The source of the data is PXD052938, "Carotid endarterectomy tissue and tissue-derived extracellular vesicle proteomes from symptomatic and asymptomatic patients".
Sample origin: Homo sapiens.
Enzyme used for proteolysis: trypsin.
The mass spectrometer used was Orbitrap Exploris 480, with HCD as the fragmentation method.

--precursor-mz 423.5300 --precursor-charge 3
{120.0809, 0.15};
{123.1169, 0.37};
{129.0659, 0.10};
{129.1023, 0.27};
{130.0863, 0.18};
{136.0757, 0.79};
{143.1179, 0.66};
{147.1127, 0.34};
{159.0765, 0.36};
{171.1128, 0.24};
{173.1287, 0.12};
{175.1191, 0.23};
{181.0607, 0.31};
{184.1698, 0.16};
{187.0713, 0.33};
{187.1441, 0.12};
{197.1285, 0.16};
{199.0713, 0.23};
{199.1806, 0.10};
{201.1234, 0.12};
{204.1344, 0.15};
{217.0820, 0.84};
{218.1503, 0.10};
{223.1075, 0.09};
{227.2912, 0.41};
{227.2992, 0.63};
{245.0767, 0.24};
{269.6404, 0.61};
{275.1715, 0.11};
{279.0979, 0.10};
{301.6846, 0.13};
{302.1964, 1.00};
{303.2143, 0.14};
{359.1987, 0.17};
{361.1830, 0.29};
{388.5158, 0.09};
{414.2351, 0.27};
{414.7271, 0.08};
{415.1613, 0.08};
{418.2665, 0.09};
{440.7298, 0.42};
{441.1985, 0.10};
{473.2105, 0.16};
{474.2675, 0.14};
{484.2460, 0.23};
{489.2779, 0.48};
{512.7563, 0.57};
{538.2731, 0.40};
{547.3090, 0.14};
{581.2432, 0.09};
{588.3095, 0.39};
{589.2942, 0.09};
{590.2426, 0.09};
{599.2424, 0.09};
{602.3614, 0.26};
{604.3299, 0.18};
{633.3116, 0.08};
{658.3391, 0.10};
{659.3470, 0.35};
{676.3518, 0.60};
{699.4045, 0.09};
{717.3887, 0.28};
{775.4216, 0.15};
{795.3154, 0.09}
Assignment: DEGSYDLGERK (secure, 99%)
Modified residues: none | Molecular formula: C52H81N15O22 | Explained intensity: 32% | Cleavages seen: 8 of 10 | Protein: Syndecan-2 (SDC2, P34741) | Protein's organism: Homo sapiens
Assigned peaks: 129.1023: y1-H2O; 130.0863: y1-NH3; 136.0757: imm(Y); 147.1127: y1; 217.0820: a2; 245.0767: b2; 301.6846: y5 2+; 303.2143: y2; 359.1987: y6 2+; 440.7298: y7 2+; 484.2460: y8 2+; 489.2779: y4; 512.7563: y9 2+; 602.3614: y5; 717.3887: y6